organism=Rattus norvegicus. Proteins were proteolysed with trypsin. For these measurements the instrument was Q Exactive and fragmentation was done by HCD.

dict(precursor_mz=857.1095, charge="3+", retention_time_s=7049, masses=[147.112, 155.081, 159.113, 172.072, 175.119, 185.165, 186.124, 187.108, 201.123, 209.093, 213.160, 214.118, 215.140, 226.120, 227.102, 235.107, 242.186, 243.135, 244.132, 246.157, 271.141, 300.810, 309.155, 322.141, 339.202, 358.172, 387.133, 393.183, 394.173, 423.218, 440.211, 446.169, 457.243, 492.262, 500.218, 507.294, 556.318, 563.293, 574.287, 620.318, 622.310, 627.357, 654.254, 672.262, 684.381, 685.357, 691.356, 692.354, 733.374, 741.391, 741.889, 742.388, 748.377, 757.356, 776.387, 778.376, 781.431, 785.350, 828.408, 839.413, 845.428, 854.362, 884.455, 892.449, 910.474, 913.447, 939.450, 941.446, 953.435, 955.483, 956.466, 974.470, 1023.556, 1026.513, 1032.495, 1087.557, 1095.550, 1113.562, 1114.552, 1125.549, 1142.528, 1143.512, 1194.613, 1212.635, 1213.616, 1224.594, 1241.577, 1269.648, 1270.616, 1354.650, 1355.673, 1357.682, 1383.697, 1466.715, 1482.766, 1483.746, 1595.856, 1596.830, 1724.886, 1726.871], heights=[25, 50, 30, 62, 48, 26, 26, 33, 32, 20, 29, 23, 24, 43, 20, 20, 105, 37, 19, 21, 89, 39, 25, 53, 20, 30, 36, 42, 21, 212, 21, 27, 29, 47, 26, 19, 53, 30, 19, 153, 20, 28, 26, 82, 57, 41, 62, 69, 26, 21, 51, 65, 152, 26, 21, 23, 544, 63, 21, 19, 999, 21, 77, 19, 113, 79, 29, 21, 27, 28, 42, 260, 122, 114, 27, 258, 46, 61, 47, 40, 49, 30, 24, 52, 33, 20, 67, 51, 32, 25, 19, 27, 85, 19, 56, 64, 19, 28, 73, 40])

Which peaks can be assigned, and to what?
y1 +R 175.119
y2 +A 246.157
y4 +VM[+15.9949] 492.262
y5 +A 563.293
y6 +G 620.318
y7 +A 691.356
y8 +G 748.377
y9 +P 845.428
y9++ 423.218
y10 +E 974.470
y11 +L 1087.557
y14 +GNV 1357.682
b2 +LK 242.186
b6 741.391
b8 +GD 913.447
b10 +IS 1113.562
b11 +V 1212.635
b12 +G 1269.648
b13 +N 1383.697
b13++ 692.354
b14 +V 1482.766
b14++ 741.889
b15 +L 1595.856
b16 +E 1724.886
y6-CH4SO 556.318
y7-CH4SO 627.357
y8-CH4SO 684.381
y9-CH4SO 781.431
y9-NH3 828.408
y10-CH4SO 910.474
y10-H2O 956.466
y11-CH4SO 1023.556
b10-H2O 1095.550
b11-H2O 1194.613
b14-NH3++ 733.374
internal PG 155.081
internal SV-CO 159.113
internal GN 172.072
internal VL-CO 185.165
internal NV-CO 186.124
internal SV 187.108
internal IS 201.123
internal PE-H2O 209.093
internal VL 213.160
internal NV 214.118
internal LE-CO 215.140
internal PGA 226.120
internal PE 227.102
internal LE 243.135
internal VGN 271.141
internal SVGN 358.172
internal PEC[+57.0215] 387.133
internal C[+57.0215]LGD 446.169
internal PEC[+57.0215]L 500.218
internal PEC[+57.0215]LGD 672.262
b14++ M+1 742.388

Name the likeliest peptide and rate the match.
LKPEC[+57.0215]LGDISVGNVLEPGAGAVM[+15.9949]AR (99%)

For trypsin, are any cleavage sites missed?
Missed sites: 0.

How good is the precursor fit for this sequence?
The deviation from the calculated m/z of 857.1086 is +1.0 ppm.

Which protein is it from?
3-ketoacyl-CoA thiolase A, peroxisomal (Acaa1a, P21775), residues 88 to 112.

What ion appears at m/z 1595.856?
It is b15 at m/z 1595.856: the first 15 residues (LKPECLGDISVGNVL), charge 1+.